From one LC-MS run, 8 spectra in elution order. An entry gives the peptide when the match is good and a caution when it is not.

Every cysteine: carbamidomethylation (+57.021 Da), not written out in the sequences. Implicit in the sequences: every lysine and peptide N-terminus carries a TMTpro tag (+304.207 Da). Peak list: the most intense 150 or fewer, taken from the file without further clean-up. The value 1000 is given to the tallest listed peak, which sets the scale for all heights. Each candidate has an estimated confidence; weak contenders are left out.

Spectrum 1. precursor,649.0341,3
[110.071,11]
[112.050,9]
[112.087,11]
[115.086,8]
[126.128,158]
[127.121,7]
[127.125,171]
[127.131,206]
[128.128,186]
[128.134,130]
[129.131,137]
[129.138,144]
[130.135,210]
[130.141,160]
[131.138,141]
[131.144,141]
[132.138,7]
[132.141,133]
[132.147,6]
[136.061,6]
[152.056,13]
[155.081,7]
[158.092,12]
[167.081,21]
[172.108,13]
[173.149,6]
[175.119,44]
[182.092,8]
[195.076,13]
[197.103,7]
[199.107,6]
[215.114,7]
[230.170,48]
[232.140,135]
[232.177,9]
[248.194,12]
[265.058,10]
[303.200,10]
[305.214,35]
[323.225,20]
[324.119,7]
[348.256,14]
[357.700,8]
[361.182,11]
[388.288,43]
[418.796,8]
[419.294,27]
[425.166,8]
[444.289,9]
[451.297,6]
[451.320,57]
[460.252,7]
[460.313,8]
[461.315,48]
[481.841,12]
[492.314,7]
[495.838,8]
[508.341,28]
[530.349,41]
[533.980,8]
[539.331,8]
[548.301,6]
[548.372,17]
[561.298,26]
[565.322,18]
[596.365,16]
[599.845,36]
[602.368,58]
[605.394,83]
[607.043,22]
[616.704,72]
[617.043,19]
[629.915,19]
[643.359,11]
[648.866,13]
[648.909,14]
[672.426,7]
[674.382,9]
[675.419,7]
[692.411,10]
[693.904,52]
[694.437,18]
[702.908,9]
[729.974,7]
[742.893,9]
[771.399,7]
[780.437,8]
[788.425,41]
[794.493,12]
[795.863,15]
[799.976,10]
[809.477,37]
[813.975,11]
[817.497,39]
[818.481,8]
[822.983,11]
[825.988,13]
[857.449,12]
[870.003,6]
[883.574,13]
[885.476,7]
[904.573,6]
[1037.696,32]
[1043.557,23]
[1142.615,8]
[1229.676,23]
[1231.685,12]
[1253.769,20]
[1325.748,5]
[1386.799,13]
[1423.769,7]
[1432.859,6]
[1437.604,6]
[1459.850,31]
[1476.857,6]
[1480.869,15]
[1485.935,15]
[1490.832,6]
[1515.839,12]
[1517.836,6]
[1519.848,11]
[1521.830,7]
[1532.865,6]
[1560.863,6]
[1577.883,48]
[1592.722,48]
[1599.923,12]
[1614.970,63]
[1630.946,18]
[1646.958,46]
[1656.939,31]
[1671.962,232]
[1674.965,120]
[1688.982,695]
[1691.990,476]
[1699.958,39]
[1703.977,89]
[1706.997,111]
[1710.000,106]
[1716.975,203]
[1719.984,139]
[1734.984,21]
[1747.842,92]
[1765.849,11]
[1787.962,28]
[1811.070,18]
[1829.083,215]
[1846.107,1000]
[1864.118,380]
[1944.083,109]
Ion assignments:
- R-NH3 immonium, 112.087
- reporter, 126.128
- reporter, 127.121
- reporter, 127.125
- reporter, 127.131
- reporter, 128.128
- reporter, 128.134
- reporter, 129.131
- reporter, 129.138
- reporter, 130.135
- reporter, 130.141
- reporter, 131.138
- reporter, 131.144
- reporter, 132.138
- reporter, 132.141
- reporter, 132.147
- y1-NH3, 158.092
- y1, 175.119
- y2-NH3, 215.114
- y2, 232.140
- tag ion, 305.214
- y3, 361.182
- y4, 460.252
- b1, 461.315
- b3²⁺, 495.838
- b4-H3PO4²⁺, 530.349
- y5, 561.298
- precursor-NH3³⁺, 643.359
- y6, 674.382
- y10-H3PO4²⁺, 693.904
- b7-H3PO4²⁺, 694.437
- y10²⁺, 742.893
- y7-NH3, 771.399
- y7, 788.425
- y8-H3PO4, 857.449
- y10-H3PO4, 1386.799
Leading candidate: RPKS[Phospho]NITVEGR
Match probability: 0.90
Close rivals: none
Calculated mass: 1944.0803 Da; Error: +0.1 ppm; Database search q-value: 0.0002

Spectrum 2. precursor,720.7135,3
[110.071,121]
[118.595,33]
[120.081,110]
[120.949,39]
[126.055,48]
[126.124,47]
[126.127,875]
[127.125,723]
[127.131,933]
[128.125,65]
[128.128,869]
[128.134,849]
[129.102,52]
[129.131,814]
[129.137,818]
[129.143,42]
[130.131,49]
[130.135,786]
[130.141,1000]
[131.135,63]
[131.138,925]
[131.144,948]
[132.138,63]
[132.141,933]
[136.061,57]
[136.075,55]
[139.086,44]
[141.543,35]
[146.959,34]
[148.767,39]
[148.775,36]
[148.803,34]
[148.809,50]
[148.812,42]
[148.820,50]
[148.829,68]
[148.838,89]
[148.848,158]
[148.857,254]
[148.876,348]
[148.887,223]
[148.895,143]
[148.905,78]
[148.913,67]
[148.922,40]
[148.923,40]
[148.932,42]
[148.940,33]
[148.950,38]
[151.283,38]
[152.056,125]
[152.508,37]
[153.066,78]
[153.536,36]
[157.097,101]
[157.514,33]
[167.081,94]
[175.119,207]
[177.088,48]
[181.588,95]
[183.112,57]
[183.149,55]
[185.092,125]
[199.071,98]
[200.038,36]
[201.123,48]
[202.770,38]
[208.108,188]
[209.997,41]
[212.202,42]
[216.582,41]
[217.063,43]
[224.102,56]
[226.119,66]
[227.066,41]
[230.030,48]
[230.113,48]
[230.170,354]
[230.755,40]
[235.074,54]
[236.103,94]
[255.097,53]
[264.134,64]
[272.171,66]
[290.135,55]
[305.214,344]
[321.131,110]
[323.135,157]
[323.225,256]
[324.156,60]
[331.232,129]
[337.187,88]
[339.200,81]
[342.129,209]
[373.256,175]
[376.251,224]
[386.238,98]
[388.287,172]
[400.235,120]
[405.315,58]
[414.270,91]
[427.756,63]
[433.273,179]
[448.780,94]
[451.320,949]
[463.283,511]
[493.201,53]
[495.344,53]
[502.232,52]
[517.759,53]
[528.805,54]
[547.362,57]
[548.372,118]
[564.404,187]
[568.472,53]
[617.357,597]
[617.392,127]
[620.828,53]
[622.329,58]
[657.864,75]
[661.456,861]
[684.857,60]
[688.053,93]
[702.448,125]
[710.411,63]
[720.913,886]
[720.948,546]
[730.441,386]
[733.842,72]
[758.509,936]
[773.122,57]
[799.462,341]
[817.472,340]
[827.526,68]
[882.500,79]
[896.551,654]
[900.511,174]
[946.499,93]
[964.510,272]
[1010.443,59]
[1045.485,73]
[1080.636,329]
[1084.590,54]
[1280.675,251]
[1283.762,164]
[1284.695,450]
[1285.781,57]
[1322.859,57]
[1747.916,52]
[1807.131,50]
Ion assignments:
- reporter, 126.124
- reporter, 126.127
- reporter, 127.125
- reporter, 127.131
- reporter, 128.125
- reporter, 128.128
- reporter, 128.134
- reporter, 129.131
- reporter, 129.137
- reporter, 129.143
- reporter, 130.131
- reporter, 130.135
- reporter, 130.141
- reporter, 131.135
- reporter, 131.138
- reporter, 131.144
- reporter, 132.138
- reporter, 132.141
- tag ion, 305.214
- y3²⁺, 331.232
- b1, 376.251
- y5-H3PO4²⁺, 414.270
- y1, 451.320
- b2, 463.283
- int(PGLSM[Oxidation]), 502.232
- y2, 564.404
- b4, 617.357
- y3, 661.456
- precursor-H3PO4³⁺, 688.053
- a5, 702.448
- b5, 730.441
- y4, 758.509
- b6-H2O, 799.462
- b6, 817.472
- y5-H3PO4, 827.526
- b7-CH4SO, 900.511
- b7-H2O, 946.499
- b7, 964.510
- b9-CH4SO, 1084.590
Leading candidate: ASPGLSM[Oxidation]PSSS[Phospho]PPIK
Match probability: 0.90
Close rivals: none
Calculated mass: 2159.1195 Da; Error: -0.4 ppm

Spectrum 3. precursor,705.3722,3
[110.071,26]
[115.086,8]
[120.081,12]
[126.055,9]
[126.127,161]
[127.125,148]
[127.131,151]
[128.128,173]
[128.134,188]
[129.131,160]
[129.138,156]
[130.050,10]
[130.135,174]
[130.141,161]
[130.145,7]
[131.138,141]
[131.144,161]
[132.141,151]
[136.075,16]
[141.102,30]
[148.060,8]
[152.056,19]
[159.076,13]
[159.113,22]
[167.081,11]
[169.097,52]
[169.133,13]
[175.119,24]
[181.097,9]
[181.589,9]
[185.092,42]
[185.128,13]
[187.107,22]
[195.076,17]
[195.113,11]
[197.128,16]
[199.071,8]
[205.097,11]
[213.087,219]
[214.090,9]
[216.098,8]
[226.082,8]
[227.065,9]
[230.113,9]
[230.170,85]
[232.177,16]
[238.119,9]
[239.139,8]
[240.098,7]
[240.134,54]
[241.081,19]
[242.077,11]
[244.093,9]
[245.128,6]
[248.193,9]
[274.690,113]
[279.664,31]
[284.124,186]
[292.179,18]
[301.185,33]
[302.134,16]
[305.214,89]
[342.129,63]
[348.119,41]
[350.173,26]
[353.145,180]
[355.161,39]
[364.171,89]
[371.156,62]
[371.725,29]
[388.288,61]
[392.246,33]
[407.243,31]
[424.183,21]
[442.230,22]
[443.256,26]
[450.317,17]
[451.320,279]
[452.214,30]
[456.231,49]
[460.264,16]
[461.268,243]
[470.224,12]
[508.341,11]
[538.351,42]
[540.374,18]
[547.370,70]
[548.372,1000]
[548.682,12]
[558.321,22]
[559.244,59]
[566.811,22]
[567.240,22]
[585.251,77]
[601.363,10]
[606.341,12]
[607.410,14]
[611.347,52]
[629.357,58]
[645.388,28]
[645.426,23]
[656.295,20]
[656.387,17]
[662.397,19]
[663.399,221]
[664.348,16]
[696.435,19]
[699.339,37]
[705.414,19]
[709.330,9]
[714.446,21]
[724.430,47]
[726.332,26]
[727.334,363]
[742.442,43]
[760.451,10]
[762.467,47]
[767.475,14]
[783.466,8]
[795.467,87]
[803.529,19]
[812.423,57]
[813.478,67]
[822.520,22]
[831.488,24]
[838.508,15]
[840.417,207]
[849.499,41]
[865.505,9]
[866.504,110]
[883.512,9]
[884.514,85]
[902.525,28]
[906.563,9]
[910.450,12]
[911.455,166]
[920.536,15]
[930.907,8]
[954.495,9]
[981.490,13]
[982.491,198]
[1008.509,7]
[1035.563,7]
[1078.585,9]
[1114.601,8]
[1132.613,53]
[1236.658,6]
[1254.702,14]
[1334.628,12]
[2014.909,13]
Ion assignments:
- reporter, 126.127
- reporter, 127.125
- reporter, 127.131
- reporter, 128.128
- reporter, 128.134
- reporter, 129.131
- reporter, 129.138
- reporter, 130.135
- reporter, 130.141
- reporter, 130.145
- reporter, 131.138
- reporter, 131.144
- reporter, 132.141
- int(PA-CO), 141.102
- int(AS), 159.076
- int(SV-CO), 159.113
- int(PA), 169.097
- int(PD-CO), 185.092
- int(AL), 185.128
- int(SV), 187.107
- int(PD), 213.087
- int(PD) isotope, 214.090
- int(AAP), 240.134
- y2²⁺, 274.690
- int(APD), 284.124
- int(SVD), 302.134
- tag ion, 305.214
- int(AAPD), 355.161
- int(PDAS), 371.156
- b1, 392.246
- y1, 451.320
- b2-H3PO4, 461.268
- int(PDASV), 470.224
- y2, 548.372
- b3-H3PO4, 558.321
- b2, 559.244
- y8²⁺, 566.811
- int(PDASVD), 585.251
- b4-H3PO4, 629.357
- y3-H2O, 645.388
- b3, 656.295
- y3, 663.399
- a4, 699.339
- b4-H2O, 709.330
- b4, 727.334
- b5-H3PO4, 742.442
- y4, 762.467
- a5, 812.423
- b6-H3PO4, 813.478
- y5-H2O, 831.488
- b5, 840.417
- y5, 849.499
- b7-H3PO4, 884.514
- y6-H2O, 902.525
- b6, 911.455
- y6, 920.536
- a7, 954.495
- b7, 982.491
- y7, 1035.563
- y8-H2O, 1114.601
- y8, 1132.613
- b11-H2O, 1334.628
Leading candidate: SS[Phospho]PALAAPDASVDPK
Match probability: 0.98
Close rivals: none
Calculated mass: 2113.0953 Da; Error: -0.3 ppm; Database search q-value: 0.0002

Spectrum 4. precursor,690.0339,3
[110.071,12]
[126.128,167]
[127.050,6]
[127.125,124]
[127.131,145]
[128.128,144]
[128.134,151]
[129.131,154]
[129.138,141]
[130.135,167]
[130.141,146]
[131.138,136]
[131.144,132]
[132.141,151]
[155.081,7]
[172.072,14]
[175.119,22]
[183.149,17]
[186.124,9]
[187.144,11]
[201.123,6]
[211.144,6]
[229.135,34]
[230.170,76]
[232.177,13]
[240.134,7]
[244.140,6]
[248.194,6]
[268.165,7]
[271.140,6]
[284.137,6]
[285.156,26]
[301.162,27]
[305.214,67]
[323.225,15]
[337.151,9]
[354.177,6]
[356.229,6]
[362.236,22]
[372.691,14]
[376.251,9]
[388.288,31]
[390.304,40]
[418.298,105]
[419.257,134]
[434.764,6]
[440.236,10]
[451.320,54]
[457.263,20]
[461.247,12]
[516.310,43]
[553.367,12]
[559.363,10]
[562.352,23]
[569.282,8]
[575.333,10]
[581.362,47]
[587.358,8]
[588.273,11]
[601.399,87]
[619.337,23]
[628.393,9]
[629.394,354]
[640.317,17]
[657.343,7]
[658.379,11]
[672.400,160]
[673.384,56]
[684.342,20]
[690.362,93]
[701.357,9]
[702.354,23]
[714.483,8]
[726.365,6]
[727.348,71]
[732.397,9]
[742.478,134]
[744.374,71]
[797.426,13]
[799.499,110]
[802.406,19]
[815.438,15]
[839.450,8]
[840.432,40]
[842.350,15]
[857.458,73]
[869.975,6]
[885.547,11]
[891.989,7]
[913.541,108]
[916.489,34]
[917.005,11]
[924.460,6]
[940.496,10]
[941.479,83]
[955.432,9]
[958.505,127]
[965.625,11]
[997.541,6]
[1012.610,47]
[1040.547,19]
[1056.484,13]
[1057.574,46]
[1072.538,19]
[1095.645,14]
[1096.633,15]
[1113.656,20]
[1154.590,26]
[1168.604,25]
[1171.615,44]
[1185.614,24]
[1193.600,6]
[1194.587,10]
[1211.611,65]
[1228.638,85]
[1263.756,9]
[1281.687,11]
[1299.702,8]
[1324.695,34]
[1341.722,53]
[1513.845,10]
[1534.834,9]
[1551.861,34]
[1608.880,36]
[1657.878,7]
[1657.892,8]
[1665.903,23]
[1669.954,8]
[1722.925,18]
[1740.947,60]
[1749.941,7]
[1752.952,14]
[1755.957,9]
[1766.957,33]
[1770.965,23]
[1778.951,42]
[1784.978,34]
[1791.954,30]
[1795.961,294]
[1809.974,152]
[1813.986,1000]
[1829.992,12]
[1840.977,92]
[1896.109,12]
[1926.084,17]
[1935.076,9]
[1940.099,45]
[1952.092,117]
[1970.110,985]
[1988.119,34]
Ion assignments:
- reporter, 126.128
- reporter, 127.125
- reporter, 127.131
- reporter, 128.128
- reporter, 128.134
- reporter, 129.131
- reporter, 129.138
- reporter, 130.135
- reporter, 130.141
- reporter, 131.138
- reporter, 131.144
- reporter, 132.141
- y1, 175.119
- y4-H3PO4²⁺, 229.135
- y2-H3PO4, 244.140
- int(GPI), 268.165
- int(GNV), 271.140
- int(LGN), 285.156
- y3-H3PO4, 301.162
- tag ion, 305.214
- b1, 362.236
- y7-H3PO4²⁺, 372.691
- b2, 419.257
- y4-H3PO4, 457.263
- b3, 516.310
- a4, 601.399
- b4, 629.394
- y6-H3PO4, 657.343
- a5, 714.483
- b5, 742.478
- y7-H3PO4, 744.374
- b6, 799.499
- y7, 842.350
- y8-H3PO4, 857.458
- a7, 885.547
- b7, 913.541
- y8, 955.432
- y9-H3PO4, 958.505
- b8, 1012.610
- y9, 1056.484
- y10-H3PO4, 1057.574
- b9-H2O, 1095.645
- b9-NH3, 1096.633
- b9, 1113.656
- y11-H3PO4, 1171.615
- y12-H3PO4, 1228.638
- y13-H3PO4, 1341.722
- b13, 1513.845
- y15-H3PO4, 1551.861
- y16-H3PO4, 1608.880
- b14, 1669.954
Leading candidate: GGPILGNVTISAERGS[Phospho]R
Match probability: 0.95
Close rivals: none
Calculated mass: 2067.0799 Da; Error: +0.0 ppm

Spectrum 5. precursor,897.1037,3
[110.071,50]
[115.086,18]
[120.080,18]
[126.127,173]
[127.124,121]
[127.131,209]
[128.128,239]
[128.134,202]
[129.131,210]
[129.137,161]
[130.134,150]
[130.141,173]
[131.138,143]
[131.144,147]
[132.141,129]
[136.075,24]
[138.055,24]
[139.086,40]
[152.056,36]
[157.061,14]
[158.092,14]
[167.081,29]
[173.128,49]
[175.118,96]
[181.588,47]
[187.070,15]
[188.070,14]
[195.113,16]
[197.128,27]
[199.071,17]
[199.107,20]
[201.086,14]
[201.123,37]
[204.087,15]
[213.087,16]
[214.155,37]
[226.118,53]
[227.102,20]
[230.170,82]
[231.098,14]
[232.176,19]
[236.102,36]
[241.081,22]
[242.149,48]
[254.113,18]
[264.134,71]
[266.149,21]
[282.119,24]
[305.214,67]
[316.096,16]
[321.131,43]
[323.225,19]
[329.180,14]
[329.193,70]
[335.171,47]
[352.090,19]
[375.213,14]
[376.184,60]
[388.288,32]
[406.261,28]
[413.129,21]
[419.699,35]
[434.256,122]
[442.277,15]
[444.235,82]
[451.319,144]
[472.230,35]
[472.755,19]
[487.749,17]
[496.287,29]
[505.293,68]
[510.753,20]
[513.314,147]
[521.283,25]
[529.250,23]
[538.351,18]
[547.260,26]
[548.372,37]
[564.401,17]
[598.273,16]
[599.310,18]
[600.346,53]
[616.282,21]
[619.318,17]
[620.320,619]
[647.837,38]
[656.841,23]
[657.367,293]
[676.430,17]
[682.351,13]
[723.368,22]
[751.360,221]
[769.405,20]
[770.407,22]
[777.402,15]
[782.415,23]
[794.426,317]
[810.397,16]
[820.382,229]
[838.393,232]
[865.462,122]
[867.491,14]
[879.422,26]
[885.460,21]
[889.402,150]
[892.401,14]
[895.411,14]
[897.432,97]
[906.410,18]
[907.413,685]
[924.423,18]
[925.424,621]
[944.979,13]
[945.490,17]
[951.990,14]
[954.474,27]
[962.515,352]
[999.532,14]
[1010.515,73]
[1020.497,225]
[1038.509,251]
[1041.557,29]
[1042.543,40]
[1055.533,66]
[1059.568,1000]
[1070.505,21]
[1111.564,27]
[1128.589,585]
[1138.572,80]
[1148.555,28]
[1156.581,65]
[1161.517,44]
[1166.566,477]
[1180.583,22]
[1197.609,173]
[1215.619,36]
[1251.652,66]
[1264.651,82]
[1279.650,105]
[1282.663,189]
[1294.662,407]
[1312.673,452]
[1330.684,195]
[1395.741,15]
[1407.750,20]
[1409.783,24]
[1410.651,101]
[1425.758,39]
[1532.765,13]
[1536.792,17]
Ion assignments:
- H immonium, 110.071
- reporter, 126.127
- reporter, 127.124
- reporter, 127.131
- reporter, 128.128
- reporter, 128.134
- reporter, 129.131
- reporter, 129.137
- reporter, 130.134
- reporter, 130.141
- reporter, 131.138
- reporter, 131.144
- reporter, 132.141
- y1-NH3, 158.092
- int(SI-CO), 173.128
- y1, 175.118
- int(AD), 187.070
- int(PP), 195.113
- int(SI), 201.123
- int(IQ-CO), 214.155
- int(PQ), 226.118
- int(IQ), 242.149
- int(PPA), 266.149
- int(HGS), 282.119
- tag ion, 305.214
- int(SIQ), 329.180
- int(PSS[Phospho]), 352.090
- a1, 406.261
- b1, 434.256
- y9-H2O²⁺, 472.755
- y4-NH3, 496.287
- b2, 505.293
- y4, 513.314
- y10-H2O²⁺, 521.283
- int(PPAHGS), 547.260
- y5, 600.346
- b3, 620.320
- y13-H3PO4²⁺, 656.841
- y6, 657.367
- a4, 723.368
- b4, 751.360
- y7-NH3, 777.402
- y7, 794.426
- a5, 810.397
- b5-H2O, 820.382
- b5, 838.393
- y8, 865.462
- a6, 897.432
- b6-H2O, 907.413
- b6, 925.424
- y9-NH3, 945.490
- y9, 962.515
- a7, 1010.515
- b7-H2O, 1020.497
- b7, 1038.509
- y10-H2O, 1041.557
- y10-NH3, 1042.543
- y10, 1059.568
- y11-H3PO4, 1128.589
- a8, 1138.572
- b8-H2O, 1148.555
- b8, 1166.566
- y12-H3PO4, 1215.619
- a9, 1251.652
- b9, 1279.650
- y13-H3PO4, 1312.673
- y13, 1410.651
- y14-H3PO4, 1425.758
- b12-H3PO4, 1532.765
Leading candidate: EADMSSIQIPSS[Phospho]PPAHGSPQLR
Match probability: 0.90
Close rivals: EADMSSIQIPS[Phospho]SPPAHGSPQLR, probability 0.05
Same sequence; the site is what is uncertain.
Calculated mass: 2688.2903 Da; Error: -0.4 ppm

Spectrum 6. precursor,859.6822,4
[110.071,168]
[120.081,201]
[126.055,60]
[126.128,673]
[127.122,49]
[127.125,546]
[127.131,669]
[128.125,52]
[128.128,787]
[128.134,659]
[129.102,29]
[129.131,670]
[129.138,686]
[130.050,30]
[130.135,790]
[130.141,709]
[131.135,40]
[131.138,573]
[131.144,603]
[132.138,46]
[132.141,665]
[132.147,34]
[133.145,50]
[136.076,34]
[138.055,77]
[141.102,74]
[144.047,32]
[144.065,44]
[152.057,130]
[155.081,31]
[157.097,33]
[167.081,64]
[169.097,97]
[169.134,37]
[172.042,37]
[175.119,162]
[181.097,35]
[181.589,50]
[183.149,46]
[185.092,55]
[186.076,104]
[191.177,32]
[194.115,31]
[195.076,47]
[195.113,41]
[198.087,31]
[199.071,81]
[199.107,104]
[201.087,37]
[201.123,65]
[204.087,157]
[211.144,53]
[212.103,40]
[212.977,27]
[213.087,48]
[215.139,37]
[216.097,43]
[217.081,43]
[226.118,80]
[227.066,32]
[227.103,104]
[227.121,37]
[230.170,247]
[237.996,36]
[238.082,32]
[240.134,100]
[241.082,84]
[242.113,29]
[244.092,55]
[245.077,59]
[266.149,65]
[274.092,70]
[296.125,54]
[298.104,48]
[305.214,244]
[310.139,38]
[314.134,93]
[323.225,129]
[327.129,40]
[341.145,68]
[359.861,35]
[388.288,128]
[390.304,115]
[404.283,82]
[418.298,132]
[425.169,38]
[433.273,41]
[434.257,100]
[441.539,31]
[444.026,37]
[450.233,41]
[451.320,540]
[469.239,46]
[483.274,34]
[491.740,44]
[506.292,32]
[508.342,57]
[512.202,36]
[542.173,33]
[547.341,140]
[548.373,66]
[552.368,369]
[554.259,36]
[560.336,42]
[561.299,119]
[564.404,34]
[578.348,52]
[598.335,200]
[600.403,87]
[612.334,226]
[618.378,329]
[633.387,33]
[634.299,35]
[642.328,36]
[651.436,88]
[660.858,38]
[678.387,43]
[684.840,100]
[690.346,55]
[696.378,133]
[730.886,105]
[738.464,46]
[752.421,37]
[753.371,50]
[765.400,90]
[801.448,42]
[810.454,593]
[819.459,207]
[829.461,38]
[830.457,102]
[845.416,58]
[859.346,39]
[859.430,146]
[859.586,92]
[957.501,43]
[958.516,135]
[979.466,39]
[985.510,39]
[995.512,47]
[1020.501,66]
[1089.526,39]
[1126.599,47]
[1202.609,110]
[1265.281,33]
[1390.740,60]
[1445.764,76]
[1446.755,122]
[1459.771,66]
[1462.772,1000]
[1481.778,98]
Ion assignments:
- F immonium, 120.081
- reporter, 126.128
- reporter, 127.122
- reporter, 127.125
- reporter, 127.131
- reporter, 128.125
- reporter, 128.128
- reporter, 128.134
- reporter, 129.131
- reporter, 129.138
- reporter, 130.135
- reporter, 130.141
- reporter, 131.135
- reporter, 131.138
- reporter, 131.144
- reporter, 132.138
- reporter, 132.141
- reporter, 132.147
- reporter, 133.145
- tag ion, 305.214
- b1, 434.257
- y1, 451.320
- b2, 547.341
- y2, 552.368
- b3, 618.378
- y3, 651.436
- y4, 738.464
- b5, 830.457
- b6, 958.516
- b8-H3PO4, 1126.599
Leading candidate: ELAPDQVS[Phospho]PPASSFSLASSPESESVTK
Match probability: 0.90
Close rivals: none
Calculated mass: 3434.6991 Da; Error: +0.2 ppm

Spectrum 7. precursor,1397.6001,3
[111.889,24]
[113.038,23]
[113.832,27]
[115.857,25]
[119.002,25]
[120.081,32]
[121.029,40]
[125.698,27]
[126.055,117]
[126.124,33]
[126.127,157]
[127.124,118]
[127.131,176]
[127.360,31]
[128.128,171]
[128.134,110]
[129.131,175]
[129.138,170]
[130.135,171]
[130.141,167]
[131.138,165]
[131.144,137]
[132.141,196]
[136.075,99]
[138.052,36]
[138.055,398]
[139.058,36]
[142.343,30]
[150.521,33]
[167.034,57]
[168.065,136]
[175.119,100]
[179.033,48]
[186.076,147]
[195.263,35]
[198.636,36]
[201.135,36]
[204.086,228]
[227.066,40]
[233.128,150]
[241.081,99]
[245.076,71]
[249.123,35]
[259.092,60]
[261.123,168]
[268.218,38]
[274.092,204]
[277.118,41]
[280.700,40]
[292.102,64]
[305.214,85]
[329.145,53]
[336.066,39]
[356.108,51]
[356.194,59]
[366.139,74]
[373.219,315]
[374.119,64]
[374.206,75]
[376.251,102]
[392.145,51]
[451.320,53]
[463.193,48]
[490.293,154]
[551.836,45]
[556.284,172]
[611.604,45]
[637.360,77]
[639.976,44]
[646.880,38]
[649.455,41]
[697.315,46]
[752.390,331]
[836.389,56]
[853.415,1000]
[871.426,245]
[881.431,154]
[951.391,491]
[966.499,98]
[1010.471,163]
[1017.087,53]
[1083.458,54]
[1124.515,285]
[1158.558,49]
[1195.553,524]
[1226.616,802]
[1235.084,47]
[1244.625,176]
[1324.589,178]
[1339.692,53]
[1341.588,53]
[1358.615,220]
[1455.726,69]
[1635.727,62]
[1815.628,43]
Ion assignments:
- F immonium, 120.081
- reporter, 126.124
- reporter, 126.127
- reporter, 127.124
- reporter, 127.131
- reporter, 128.128
- reporter, 128.134
- reporter, 129.131
- reporter, 129.138
- reporter, 130.135
- reporter, 130.141
- reporter, 131.138
- reporter, 131.144
- reporter, 132.141
- Y immonium, 136.075
- y1, 175.119
- int(DE-H2O), 227.066
- int(PY-CO), 233.128
- int(EE-H2O), 241.081
- int(DE), 245.076
- int(FE-CO), 249.123
- int(EE), 259.092
- int(PY), 261.123
- int(FE), 277.118
- tag ion, 305.214
- int(NVD), 329.145
- int(DEE-H2O), 356.108
- y3-NH3, 356.194
- y3, 373.219
- int(DEE), 374.119
- int(LPY), 374.206
- b1, 376.251
- int(FDE), 392.145
- b2, 490.293
- y5-H3PO4, 556.284
- b3, 637.360
- b4, 752.390
- y8-H3PO4, 853.415
- b5, 881.431
- y8, 951.391
- y9-H3PO4, 966.499
- b6, 1010.471
- b7, 1124.515
- b8, 1195.553
- y11-H3PO4, 1226.616
- y11, 1324.589
- y12-H3PO4, 1339.692
- b9-NH3, 1341.588
- b9, 1358.615
Leading candidate: ANFDEENAYFEDEEEDSSNVDLPYIPAENS[Phospho]PTR
Match probability: 0.99
Close rivals: none
Calculated mass: 4189.7762 Da; Error: +0.5 ppm; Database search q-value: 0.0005

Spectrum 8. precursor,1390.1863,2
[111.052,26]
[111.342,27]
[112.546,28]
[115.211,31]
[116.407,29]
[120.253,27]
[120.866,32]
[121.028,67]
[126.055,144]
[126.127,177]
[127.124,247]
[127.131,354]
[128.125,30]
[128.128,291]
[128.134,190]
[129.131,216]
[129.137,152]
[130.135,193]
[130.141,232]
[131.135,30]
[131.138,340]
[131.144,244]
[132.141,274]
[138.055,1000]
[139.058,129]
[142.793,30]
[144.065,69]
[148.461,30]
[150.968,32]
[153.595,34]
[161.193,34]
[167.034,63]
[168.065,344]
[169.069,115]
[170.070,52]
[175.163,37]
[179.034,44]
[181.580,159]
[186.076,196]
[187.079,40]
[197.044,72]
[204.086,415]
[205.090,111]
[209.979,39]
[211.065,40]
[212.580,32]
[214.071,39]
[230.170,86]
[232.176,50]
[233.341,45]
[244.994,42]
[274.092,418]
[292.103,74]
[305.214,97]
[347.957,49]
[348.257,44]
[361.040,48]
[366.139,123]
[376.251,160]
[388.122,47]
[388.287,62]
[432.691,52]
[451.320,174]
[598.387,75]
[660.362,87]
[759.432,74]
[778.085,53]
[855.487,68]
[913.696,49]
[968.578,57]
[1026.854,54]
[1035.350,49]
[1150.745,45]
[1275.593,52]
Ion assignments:
- reporter, 126.127
- reporter, 127.124
- reporter, 127.131
- reporter, 128.125
- reporter, 128.128
- reporter, 128.134
- reporter, 129.131
- reporter, 129.137
- reporter, 130.135
- reporter, 130.141
- reporter, 131.135
- reporter, 131.138
- reporter, 131.144
- reporter, 132.141
- tag ion, 305.214
- a1, 348.257
- b1, 376.251
- y1, 451.320
- y2, 598.387
- b4-H3PO4, 660.362
- b5-H3PO4, 759.432
- y4, 855.487
- y5, 968.578
Leading candidate: ATS[Phospho]NVFAMFDQSQIQEFK
Match probability: 0.70
Close rivals: AT[Phospho]SNVFAMFDQSQIQEFK, probability 0.20
Same sequence; the site is what is uncertain.

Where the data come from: The sample is from Mus musculus. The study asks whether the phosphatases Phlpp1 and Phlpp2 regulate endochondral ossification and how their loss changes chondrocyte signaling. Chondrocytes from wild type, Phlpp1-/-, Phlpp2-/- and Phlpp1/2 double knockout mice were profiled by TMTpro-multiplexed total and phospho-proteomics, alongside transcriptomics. The sample: material: chondrocytes; extract: phosphopeptide enriched (Fe-NTA); fraction: 04. Digestion enzyme: trypsin. The instrument was Orbitrap Fusion Lumos.